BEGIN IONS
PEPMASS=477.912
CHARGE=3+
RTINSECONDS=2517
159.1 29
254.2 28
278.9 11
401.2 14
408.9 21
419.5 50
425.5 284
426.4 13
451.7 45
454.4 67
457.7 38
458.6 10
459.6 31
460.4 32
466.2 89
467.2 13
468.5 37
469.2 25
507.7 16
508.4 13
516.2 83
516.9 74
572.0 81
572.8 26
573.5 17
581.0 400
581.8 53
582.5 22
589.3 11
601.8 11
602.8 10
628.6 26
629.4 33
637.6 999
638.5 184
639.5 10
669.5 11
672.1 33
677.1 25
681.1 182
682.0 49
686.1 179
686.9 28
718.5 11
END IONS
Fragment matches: 159.1 is b2 | 254.2 is b3-18 | 408.9 is y7(2+) | 425.5 is y11(3+) | 516.2 is y9(2+) | 572.0 is y10-18(2+) | 581.0 is y10(2+) | 637.6 is y11(2+) | 681.1 is y12(2+)
Interpretation: ASLENTFIHNTGK
Posterior probability: 90%
Chemical formula: C62H98N18O21
Monoisotopic mass: 1430.7154 Da
Residues the ladder does not order: N5-T6, F7-K13

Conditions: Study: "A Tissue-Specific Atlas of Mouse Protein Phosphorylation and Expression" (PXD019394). Sampled organism(s): Mus musculus. Tissue protein extracts separated by SDS-PAGE (65 µg), gel slices digested in-gel with trypsin; phosphopeptides enriched by SCX fractionation and IMAC; LC-MS/MS on LTQ-Velos-Orbitrap. Experimental condition: run type: fraction series; material: brain; extract: whole proteome, in-gel tryptic digest; fraction: 2. The protein sample was treated with trypsin for digestion. The technique used to fragment the peptides was CID. MS2 resolution: low (0.5 m/z tolerance).